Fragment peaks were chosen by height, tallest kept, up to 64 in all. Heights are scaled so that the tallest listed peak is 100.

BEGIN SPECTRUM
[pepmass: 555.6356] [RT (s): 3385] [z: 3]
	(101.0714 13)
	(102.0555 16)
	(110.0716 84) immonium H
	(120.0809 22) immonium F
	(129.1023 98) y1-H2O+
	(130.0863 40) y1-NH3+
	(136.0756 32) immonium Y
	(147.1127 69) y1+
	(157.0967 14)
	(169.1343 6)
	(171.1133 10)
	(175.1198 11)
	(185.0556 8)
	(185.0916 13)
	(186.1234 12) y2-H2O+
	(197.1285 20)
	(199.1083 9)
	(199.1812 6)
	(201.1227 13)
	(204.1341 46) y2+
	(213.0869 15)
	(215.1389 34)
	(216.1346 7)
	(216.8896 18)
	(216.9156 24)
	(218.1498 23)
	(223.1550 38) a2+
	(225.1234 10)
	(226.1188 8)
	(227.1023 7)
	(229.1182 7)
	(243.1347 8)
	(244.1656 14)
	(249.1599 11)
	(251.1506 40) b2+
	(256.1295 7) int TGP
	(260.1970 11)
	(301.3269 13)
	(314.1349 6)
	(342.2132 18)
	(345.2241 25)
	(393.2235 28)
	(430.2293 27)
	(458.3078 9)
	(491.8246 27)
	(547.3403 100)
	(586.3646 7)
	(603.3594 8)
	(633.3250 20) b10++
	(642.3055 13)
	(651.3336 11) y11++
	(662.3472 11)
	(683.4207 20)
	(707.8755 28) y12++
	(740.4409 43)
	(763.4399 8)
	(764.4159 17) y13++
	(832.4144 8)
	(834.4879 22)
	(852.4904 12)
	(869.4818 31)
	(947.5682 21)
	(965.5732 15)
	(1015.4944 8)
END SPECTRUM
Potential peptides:
1. HLIYYRFNTGPVGK, 0.90
From protein: Pre-mRNA-processing-splicing factor 8 (Prpf8, Q99PV0)
Protein positions: 610-623
Precursor neutral mass: 1663.885 Da

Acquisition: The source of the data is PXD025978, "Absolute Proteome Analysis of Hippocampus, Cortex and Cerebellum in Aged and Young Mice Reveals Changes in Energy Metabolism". Organism of origin: Mus musculus. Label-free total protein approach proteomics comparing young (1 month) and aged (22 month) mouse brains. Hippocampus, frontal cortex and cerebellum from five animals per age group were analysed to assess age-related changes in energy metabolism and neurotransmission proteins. The proteins underwent trypsin digestion. The fragmentation method was HCD, and the measurements were made on Q Exactive HF.